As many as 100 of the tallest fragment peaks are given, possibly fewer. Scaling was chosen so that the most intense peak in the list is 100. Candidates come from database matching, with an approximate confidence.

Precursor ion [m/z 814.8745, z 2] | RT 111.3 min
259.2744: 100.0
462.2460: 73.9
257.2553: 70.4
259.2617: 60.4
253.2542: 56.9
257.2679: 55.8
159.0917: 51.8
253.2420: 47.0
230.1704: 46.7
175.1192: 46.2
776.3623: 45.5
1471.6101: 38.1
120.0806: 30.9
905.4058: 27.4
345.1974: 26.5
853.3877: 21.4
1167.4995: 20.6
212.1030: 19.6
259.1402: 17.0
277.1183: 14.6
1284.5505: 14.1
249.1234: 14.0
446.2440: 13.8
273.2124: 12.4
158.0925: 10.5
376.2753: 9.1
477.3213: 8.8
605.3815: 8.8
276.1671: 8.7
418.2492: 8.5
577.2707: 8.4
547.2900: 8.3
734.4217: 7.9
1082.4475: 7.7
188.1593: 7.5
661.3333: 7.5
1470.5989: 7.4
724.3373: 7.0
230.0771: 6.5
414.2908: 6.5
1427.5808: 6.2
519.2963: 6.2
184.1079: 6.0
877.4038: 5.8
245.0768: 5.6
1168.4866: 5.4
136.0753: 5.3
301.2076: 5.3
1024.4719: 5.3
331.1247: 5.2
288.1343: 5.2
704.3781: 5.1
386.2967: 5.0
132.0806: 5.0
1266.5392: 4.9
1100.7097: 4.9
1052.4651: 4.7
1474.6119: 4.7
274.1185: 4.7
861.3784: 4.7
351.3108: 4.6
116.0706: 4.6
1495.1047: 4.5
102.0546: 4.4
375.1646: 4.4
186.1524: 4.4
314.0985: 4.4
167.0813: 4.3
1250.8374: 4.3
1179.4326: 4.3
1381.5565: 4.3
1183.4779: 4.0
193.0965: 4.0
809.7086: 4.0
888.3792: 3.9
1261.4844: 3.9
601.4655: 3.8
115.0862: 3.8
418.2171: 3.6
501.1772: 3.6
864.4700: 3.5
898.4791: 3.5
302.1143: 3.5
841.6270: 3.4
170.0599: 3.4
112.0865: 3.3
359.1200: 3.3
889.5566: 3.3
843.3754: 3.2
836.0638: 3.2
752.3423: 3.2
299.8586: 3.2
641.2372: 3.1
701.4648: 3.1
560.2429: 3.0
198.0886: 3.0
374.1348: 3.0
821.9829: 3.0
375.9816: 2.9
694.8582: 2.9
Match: [TMT6plex]-DTTNDEFDWTR (confident, 99%)
PTMs: a TMT 6/10/11-plex tag on the N-terminus
Formula: C67[13C]4H102N17[15N]O26
Monoisotopic mass: 1627.7317 Da
Precursor error: +1.7 ppm
Bonds covered: 10 of 10
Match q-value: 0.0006
Assignments: {"102.0546": "immonium E", "112.0865": "immonium R-NH3", "120.0806": "immonium F", "158.0925": "y1-NH3", "159.0917": "immonium W", "175.1192": "y1", "230.1704": "intact tag", "259.1402": "y2-NH3", "276.1671": "y2", "331.1247": "int TND", "345.1974": "b1", "359.1200": "int NDE", "418.2492": "a2", "446.2440": "b2", "462.2460": "y3", "519.2963": "a3", "547.2900": "b3", "560.2429": "y4-NH3", "577.2707": "y4", "661.3333": "b4", "724.3373": "y5", "776.3623": "b5", "853.3877": "y6", "877.4038": "a6", "888.3792": "b6-NH3", "905.4058": "b6", "1024.4719": "a7", "1052.4651": "b7", "1082.4475": "y8", "1167.4995": "b8", "1266.5392": "y10-H2O", "1284.5505": "y10"}

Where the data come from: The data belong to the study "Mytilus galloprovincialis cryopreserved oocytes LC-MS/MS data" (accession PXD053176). Sample: Mytilus galloprovincialis. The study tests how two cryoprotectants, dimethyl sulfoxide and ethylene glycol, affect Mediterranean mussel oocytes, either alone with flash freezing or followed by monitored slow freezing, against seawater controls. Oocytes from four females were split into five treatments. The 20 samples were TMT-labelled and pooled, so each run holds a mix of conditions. Conditions of this sample: material: oocytes; multiplexed conditions: seawater control, DMSO 1.5 M, ethylene glycol 1.5 M, each cryoprotectant with flash freezing or monitored slow freezing; fraction: 2. Protease for the digest: trypsin. Instrument: LTQ Orbitrap Elite.